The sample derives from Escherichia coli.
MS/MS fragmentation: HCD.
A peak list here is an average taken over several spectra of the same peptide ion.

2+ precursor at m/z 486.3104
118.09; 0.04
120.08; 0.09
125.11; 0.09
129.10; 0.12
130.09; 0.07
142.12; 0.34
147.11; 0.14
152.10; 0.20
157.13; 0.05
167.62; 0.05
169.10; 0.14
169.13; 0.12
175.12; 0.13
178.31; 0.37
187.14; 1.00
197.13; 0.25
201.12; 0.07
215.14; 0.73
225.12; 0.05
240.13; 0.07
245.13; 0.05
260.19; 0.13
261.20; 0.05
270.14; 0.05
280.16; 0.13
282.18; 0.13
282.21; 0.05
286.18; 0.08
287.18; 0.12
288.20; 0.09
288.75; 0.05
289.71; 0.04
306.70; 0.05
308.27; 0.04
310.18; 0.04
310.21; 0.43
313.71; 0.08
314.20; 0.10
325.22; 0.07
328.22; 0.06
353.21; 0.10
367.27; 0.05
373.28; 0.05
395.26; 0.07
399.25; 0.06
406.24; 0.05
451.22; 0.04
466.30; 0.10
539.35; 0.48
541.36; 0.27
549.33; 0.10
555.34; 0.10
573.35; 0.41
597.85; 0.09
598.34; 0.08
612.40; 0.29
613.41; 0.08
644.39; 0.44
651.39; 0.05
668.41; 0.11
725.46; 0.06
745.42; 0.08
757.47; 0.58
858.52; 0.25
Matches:
1. LTIAP(diox)ALLK (99%)
Mods: dioxidation on P5; Calculated monoisotopic mass: 970.6063 Da; Cleavages seen: 7 of 8; Protein: Transaldolase B (talB, P0A870); Location: 242-250; Organism: Escherichia coli; Order not fixed by the main ion series: P5-A6
Annotation:
118.09; 0.04 unknown
120.08; 0.09 unknown
125.11; 0.09 unknown
129.10; 0.12 y(1)-H2O
130.09; 0.07 y(1)-NH3
142.12; 0.34 unknown
147.11; 0.14 y(1)
152.10; 0.20 unknown
157.13; 0.05 unknown
167.62; 0.05 unknown
169.10; 0.14 unknown
169.13; 0.12 unknown
175.12; 0.13 unknown
178.31; 0.37 unknown
187.14; 1.00 a(2)
197.13; 0.25 b(2)-H2O
201.12; 0.07 unknown
215.14; 0.73 b(2)
225.12; 0.05 unknown
240.13; 0.07 unknown
245.13; 0.05 unknown
260.19; 0.13 y(2)
261.20; 0.05 unknown
270.14; 0.05 unknown
280.16; 0.13 unknown
282.18; 0.13 unknown
282.21; 0.05 unknown
286.18; 0.08 TIA internal
287.18; 0.12 y(5)^2+
288.20; 0.09 unknown
288.75; 0.05 unknown
289.71; 0.04 unknown
306.70; 0.05 unknown
308.27; 0.04 unknown
310.18; 0.04 unknown
310.21; 0.43 b(3)-H2O
313.71; 0.08 unknown
314.20; 0.10 unknown
325.22; 0.07 unknown
328.22; 0.06 b(3)
353.21; 0.10 unknown
367.27; 0.05 unknown
373.28; 0.05 y(3)
395.26; 0.07 unknown
399.25; 0.06 b(4)
406.24; 0.05 unknown
451.22; 0.04 unknown
466.30; 0.10 unknown
539.35; 0.48 unknown
541.36; 0.27 unknown
549.33; 0.10 unknown
555.34; 0.10 unknown
573.35; 0.41 y(5)
597.85; 0.09 unknown
598.34; 0.08 unknown
612.40; 0.29 unknown
613.41; 0.08 unknown
644.39; 0.44 y(6)
651.39; 0.05 unknown
668.41; 0.11 unknown
725.46; 0.06 unknown
745.42; 0.08 unknown
757.47; 0.58 y(7)
858.52; 0.25 y(8)